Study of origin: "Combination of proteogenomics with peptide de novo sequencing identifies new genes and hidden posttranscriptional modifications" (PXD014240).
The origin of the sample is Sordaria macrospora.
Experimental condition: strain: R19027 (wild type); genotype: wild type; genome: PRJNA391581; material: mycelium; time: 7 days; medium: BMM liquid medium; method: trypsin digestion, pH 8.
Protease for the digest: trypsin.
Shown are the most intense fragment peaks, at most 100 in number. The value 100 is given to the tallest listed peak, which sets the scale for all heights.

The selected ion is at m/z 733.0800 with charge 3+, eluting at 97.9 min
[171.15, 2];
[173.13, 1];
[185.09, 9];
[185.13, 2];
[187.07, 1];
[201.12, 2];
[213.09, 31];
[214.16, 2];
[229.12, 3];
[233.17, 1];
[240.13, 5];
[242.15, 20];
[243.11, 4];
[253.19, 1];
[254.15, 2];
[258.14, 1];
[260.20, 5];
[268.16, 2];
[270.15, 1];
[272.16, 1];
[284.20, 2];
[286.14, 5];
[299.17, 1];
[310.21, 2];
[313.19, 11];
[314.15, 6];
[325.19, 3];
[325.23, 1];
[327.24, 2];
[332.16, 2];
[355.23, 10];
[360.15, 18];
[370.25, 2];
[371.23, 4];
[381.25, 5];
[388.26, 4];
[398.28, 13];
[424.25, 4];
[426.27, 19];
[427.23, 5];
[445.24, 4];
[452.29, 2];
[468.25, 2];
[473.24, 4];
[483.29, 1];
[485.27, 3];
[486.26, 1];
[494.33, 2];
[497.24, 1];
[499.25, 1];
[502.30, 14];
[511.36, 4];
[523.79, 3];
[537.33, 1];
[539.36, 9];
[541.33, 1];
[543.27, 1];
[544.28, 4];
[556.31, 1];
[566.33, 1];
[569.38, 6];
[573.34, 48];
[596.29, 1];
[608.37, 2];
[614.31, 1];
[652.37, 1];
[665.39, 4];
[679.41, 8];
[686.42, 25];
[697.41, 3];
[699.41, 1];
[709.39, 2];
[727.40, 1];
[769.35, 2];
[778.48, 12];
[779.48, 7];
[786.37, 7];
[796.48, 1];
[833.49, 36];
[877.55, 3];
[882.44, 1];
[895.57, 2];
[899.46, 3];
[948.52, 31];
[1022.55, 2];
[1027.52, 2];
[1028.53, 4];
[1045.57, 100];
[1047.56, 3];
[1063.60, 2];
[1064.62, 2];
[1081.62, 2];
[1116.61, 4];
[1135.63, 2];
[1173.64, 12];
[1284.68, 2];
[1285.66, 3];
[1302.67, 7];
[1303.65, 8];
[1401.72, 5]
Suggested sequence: AGILALGTVVEGAPDFIANQIK (secure)
PTMs: none; Molecular formula: C100H165N25O30; Calculated monoisotopic mass: 2196.2154 Da; Precursor mass error: +1.3 ppm; Precursor neutral mass: 2196.218 Da; Residues the ladder does not order: G2-I3, G7-V10, I21-K22
Annotated peaks:
y(9) 1045.57
y(5) 573.34
y(7) 833.49
int PD 213.09
y(8) 948.52
y(6) 686.42
b(3) 242.15
b(5) 426.27
int PDF 360.15
y(4) 502.30
a(5) 398.28
y(11) 1173.64
b(9)-H2O 778.48
b(4) 355.23
int PD-CO 185.09
b(6) 539.36
b(8)-H2O 679.41
y(12) 1302.67
int ANQ 314.15
int IANQ 427.23
y(2) 260.20
int GTV-H2O 240.13
int VEG 286.14
y(3) 388.26
a(6) 511.36
y(3)-NH3 371.23
y(9)-NH3 1028.53
int NQ 243.11
int PDFI 473.24
y(10) 1116.61
int PDFIA 544.28
y(4)-NH3 485.27
int VE 229.12
b(10)-H2O 877.55
y(12)-NH3 1285.66
y(3)-H2O 370.25
int LA 185.13
b(12) 1081.62
y(21) 2+ 1063.60
b(10) 895.57
int GIL 284.20
a(3) 214.16
int TV 201.12
a(4) 327.24
int LGT-H2O 254.15
prec-NH3 3+ 727.40
int LGT 272.16
int EG 187.07
int TV-CO 173.13
y(5)-NH3 556.31
int IAN 299.17
int GTV 258.14